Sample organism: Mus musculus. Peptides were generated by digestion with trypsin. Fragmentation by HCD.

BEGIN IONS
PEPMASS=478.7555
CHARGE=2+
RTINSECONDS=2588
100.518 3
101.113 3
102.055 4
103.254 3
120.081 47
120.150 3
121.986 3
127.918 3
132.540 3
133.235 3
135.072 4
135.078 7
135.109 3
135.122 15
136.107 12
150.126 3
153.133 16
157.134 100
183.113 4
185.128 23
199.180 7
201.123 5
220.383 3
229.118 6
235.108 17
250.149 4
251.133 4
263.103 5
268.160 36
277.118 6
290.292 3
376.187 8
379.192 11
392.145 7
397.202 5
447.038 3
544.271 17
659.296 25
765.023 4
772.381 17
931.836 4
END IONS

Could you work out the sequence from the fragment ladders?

With a charge of 2+, the precursor at m/z 478.7555 amounts to 955.496 Da as a neutral molecule.

y series read C-terminus first; origin at water plus a proton (19.018):
y1 153.133: +134.115 = K(+6.02)
y2 268.160: +115.027 = D
y3 397.202: +129.042 = E
y4 544.271: +147.069 = F
y5 659.296: +115.025 = D
y6 772.381: +113.085 = L/I
MH+ minus the last y ion: 184.12 = a gap that could be A + L/I

Putting the steps together: <184.12>LDFEDK(+6). This is not a full sequence. L stands for leucine or isoleucine, which have the same mass.

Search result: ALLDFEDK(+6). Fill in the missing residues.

The gap of 184.12 is AL, calculated 184.121.
Whole peptide: calculated 955.496 Da, measured 955.496.

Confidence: 99%
Explained peaks: 102.055 is immonium E; 120.081 is immonium F; 135.122 is y1-H2O; 136.107 is y1-NH3; 153.133 is y1; 157.134 is a2; 185.128 is b2; 201.123 is internal LD-CO; 229.118 is internal LD; 235.108 is internal DF-CO; 250.149 is y2-H2O; 251.133 is y2-NH3; 263.103 is internal DF; 268.160 is y2; 277.118 is internal FE; 376.187 is internal LDF; 379.192 is y3-H2O; 392.145 is internal DFE; 397.202 is y3; 544.271 is y4; 659.296 is y5; 772.381 is y6